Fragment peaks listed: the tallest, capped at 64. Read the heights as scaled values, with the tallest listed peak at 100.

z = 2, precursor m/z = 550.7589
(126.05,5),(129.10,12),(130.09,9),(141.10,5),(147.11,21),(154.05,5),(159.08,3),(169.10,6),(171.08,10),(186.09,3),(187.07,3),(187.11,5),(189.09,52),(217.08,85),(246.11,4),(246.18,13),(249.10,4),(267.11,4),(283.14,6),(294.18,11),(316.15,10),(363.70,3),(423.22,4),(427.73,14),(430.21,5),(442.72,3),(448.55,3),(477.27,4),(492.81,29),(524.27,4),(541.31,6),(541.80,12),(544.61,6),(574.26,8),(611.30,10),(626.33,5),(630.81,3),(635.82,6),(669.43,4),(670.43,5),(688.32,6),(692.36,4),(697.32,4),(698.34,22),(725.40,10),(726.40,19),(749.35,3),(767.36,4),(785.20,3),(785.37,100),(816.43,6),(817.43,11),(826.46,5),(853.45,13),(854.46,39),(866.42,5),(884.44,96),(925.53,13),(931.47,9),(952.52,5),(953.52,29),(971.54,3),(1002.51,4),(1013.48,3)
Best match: SEVSSSTEFK [99%]
Mods: none; Molecular formula: C46H73N11O20; Mass error: -0.1 ppm; Explained intensity: 56%; Bond coverage: 9 of 9; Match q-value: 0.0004; Observed mass: 1099.503 Da; Order taken from the database: none
Interpreted peaks: 129.10 [y1-H2O]; 130.09 [y1-NH3]; 147.11 [y1]; 169.10 [internal VS-H2O]; 187.11 [internal VS]; 189.09 [a2]; 217.08 [b2]; 294.18 [y2]; 316.15 [b3]; 423.22 [y3]; 442.72 [y8++]; 524.27 [y4]; 611.30 [y5]; 698.34 [y6]; 767.36 [y7-H2O]; 785.37 [y7]; 866.42 [y8-H2O]; 884.44 [y8]; 1013.48 [y9]

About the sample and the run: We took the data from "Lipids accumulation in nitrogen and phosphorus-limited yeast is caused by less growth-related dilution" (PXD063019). The study's record names Yarrowia lipolytica and Rhodotorula toruloides. Recorded for this sample: strain: IFO0880; material: cells; method: label-free data-dependent acquisition, Orbitrap Fusion Lumos. The peptides come from proteins digested with trypsin. Precursors were fragmented using HCD.